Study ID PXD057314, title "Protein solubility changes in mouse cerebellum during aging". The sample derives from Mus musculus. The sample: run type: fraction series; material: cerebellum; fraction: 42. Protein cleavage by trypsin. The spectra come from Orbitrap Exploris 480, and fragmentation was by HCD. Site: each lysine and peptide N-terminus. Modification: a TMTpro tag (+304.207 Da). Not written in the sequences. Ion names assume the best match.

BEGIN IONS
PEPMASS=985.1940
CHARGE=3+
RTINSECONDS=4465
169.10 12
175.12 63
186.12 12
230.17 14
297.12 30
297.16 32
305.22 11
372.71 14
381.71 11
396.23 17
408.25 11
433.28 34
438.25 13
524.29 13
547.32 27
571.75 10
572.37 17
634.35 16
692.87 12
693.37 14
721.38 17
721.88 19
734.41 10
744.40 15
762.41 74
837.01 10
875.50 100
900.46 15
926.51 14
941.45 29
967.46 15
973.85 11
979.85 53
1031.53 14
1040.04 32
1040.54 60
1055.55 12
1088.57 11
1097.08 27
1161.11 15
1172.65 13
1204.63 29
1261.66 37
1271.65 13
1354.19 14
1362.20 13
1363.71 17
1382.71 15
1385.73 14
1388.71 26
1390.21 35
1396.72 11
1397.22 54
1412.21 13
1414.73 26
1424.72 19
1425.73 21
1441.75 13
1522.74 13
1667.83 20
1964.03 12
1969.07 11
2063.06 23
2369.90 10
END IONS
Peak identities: 175.12 y1+, 297.16 internal PAQ, 305.22 tag ion, 396.23 internal PAQV, 433.28 b1+, 524.29 internal PAQVQ, 547.32 b2+, 572.37 y4+, 634.35 b3+, 692.87 y11++, 693.37 y11++ 13C, 721.38 y12++, 721.88 y12++ 13C, 734.41 a4+, 744.40 b4-H2O+, 762.41 b4+, 875.50 b5+, 926.51 y7-NH3+, 1031.53 y18-NH3++, 1040.04 y18++, 1040.54 y18++ 13C, 1055.55 y8-NH3+, 1424.72 y12-NH3+, 1425.73 y12-NH3+ 13C, 1441.75 y12+, 1964.03 y17-H2O+
Hits: {"QNSQLPAQVQNGPSQEELEIQRR": 0.90}
Formula: C117[13C]7H206N38[15N]2O43
Monoisotopic mass: 2952.5338 Da
Matched intensity: 49%
Cleavages seen: 9 of 22
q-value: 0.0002
Source protein: Protein enabled homolog (Enah, Q03173)
Location: 142-164
Protein's organism: Mus musculus
Stretches of unproven order: P6-N11, P13-E19, I20-R22